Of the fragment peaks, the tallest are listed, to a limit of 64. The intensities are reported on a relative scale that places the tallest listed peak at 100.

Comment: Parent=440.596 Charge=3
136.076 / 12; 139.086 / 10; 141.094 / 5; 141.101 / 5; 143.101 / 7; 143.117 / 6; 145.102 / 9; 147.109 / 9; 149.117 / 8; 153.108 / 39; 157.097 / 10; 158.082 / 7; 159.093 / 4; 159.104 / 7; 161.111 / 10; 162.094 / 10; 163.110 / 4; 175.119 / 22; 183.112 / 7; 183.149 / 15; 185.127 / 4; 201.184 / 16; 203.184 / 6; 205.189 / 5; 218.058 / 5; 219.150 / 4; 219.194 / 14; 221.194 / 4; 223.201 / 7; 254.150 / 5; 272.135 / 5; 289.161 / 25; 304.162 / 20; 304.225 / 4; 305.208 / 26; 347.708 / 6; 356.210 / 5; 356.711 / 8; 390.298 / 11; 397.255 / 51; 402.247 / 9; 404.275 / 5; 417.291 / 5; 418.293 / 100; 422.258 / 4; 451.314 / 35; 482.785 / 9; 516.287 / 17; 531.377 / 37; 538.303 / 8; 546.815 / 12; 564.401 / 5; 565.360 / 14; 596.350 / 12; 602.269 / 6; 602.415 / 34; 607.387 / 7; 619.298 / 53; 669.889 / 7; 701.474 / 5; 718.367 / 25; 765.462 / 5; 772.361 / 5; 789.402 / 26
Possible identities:
  [iTRAQ8plex]-IIAVCNIGGR - almost certain
Modified residues: an iTRAQ 8-plex tag on the N-terminus
Formula: C50[13C]7H102N17[15N]O15S
Monoisotopic mass: 1318.7698 Da
Cleavages seen: 8 of 9
Organism: Phaeodactylum tricornutum
Precursor neutral mass: 1318.766 Da
Order taken from the database: none
Peaks accounted for:
- y1, 175.119
- y3, 289.161
- y4, 402.247
- y5, 516.287
- y6, 619.298
- y7, 718.367
- y8, 789.402
- b1, 418.293
- b2, 531.377
- b3, 602.415
- b4, 701.474
- y3-NH3, 272.135
- y6-NH3, 602.269
- a1, 390.298
- int. IA, 185.127
- int. CN, 218.058

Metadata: Organism of origin: Phaeodactylum tricornutum. Sample details: material: cells. enzyme=trypsin. The data come from LTQ Orbitrap Velos.